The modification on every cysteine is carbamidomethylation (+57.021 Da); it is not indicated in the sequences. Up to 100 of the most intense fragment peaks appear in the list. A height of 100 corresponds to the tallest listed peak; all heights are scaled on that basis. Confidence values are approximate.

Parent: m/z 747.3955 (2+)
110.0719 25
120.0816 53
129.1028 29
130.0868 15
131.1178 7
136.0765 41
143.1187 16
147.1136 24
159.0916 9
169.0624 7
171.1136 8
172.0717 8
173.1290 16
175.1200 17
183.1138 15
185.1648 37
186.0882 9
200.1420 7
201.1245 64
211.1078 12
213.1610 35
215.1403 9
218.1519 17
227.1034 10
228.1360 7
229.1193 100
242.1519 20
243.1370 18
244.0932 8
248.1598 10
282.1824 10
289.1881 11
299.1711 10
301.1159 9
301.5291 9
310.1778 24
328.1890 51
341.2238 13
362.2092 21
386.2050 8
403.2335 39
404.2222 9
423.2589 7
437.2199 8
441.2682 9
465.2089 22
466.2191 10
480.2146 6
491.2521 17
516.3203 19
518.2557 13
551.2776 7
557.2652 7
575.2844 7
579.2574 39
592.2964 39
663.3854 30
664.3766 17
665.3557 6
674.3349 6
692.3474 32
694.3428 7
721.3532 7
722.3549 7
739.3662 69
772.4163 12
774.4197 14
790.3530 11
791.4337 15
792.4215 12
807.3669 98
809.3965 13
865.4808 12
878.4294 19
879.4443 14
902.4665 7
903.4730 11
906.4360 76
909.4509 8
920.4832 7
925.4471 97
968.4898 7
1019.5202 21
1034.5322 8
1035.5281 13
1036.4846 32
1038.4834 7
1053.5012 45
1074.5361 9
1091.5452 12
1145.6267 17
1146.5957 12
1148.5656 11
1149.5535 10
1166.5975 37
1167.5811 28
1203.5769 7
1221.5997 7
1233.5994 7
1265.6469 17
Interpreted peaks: nothing assigned
Call: unassigned

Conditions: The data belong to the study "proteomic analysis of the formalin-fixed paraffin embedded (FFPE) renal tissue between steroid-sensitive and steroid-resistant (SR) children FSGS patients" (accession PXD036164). Sample species: Homo sapiens. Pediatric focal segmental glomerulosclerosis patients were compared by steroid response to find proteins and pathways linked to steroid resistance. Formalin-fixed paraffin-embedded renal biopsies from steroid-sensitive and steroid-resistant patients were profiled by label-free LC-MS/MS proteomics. Experimental condition: material: kidney biopsy, formalin-fixed paraffin-embedded; clinical group: focal segmental glomerulosclerosis (children). Proteins were proteolysed with trypsin. The measurements used Q Exactive HF as the mass spectrometer and HCD for fragmentation.